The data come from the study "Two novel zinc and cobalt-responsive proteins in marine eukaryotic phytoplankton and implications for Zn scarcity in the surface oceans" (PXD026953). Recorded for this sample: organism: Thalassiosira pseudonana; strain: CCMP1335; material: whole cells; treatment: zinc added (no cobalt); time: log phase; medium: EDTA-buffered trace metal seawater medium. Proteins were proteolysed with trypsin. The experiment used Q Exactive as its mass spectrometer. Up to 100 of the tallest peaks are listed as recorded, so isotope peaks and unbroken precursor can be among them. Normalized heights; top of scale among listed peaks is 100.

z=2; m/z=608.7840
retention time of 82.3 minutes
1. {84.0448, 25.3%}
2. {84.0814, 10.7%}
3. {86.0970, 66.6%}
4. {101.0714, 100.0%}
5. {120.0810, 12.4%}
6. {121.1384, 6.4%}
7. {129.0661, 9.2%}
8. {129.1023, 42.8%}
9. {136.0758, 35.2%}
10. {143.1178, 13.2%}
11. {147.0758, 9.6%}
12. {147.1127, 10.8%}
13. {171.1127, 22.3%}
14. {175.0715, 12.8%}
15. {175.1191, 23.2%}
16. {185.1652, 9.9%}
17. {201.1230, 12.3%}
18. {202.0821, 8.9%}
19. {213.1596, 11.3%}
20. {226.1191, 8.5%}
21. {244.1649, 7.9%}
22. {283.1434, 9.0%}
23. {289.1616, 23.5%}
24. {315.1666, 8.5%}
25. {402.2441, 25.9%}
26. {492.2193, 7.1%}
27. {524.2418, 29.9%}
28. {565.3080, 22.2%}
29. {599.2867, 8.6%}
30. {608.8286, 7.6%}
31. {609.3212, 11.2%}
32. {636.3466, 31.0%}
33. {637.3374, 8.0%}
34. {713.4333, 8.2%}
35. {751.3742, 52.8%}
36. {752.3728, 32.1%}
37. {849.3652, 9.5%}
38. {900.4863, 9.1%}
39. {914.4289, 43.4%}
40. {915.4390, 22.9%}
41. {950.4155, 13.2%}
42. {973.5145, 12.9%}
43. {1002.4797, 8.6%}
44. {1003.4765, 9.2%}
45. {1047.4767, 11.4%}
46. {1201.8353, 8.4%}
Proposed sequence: SSQYDAYLGGR
How sure: 99%
PTMs: none
Elemental formula: C52H77N15O19
Calculated mass: 1215.5520 Da
Error: +1.2 ppm
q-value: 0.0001
Source protein: Heat shock protein belonging to the HSP70 family (HSP70_1, B8BQL0)
Measured neutral mass: 1215.553 Da
Stretches of unproven order: none
What each peak is:
- y1 +R, 175.1191
- y3 +GG, 289.1616
- y4 +L, 402.2441
- y5 +Y, 565.3080
- y6 +A, 636.3466
- y7 +D, 751.3742
- y8 +Y, 914.4289
- b2 +SS, 175.0715
- a2, 147.0758
- int. LG-CO, 143.1178
- int. LG, 171.1127
- imm. Q-NH3, 84.0448
- imm. L/I, 86.0970
- imm. Q, 101.0714
- imm. Y, 136.0758
- y7 isotope, 752.3728
- y8 isotope, 915.4390